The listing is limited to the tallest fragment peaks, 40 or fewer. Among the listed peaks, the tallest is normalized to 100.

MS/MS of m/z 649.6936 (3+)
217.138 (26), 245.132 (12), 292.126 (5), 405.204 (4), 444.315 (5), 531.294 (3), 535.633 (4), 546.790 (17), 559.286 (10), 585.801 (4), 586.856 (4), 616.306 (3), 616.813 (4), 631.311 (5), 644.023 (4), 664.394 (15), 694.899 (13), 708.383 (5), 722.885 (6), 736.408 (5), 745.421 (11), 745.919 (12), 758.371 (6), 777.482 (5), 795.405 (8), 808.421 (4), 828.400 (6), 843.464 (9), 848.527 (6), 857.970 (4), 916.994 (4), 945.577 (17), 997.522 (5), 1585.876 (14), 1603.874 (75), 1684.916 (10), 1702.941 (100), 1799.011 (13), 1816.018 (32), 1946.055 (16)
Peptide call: MLVNTTDRAPALGYAILK (0.99)
Modified residues: none
Formula: C87H147N23O25S
Calculated monoisotopic mass: 1946.0659 Da
Precursor error: -3.6 ppm
Share of listed intensity explained: 80%
Bonds covered: 11 of 17
From protein: Uncharacterized protein (Amuc_1656, B2UM31)
Position in protein: 150-167
Species: Akkermansia muciniphila
Measured neutral mass: 1946.059 Da
Peak assignments: 1702.941 -> y16, 1603.874 -> y15, 1816.018 -> y17, 217.138 -> a2, 945.577 -> y9, 664.394 -> y6, 1585.876 -> y15-H2O, 1799.011 -> y17-NH3, 694.899 -> y13²⁺, 245.132 -> b2, 745.919 -> y14²⁺ M+1, 745.421 -> y14²⁺, 1684.916 -> y16-H2O, 559.286 -> b5, 843.464 -> y16-NH3²⁺, 848.527 -> y8, 777.482 -> y7, 444.315 -> y4, 736.408 -> y14-H2O²⁺, 292.126 -> int(GYA), 586.856 -> y11²⁺, 585.801 -> b11²⁺, 644.023 -> p-NH3³⁺, 531.294 -> a5

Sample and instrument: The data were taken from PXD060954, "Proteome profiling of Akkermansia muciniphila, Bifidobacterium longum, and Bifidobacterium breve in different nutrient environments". Sample source (organism): Akkermansia muciniphila ATCC BAA-835. Sample details: strain: ATCC BAA-835; treatment: monoculture; medium: BHI base medium; material: cell pellet; time: 24 h. Cleaved with trypsin. The instrument in this experiment was timsTOF Pro.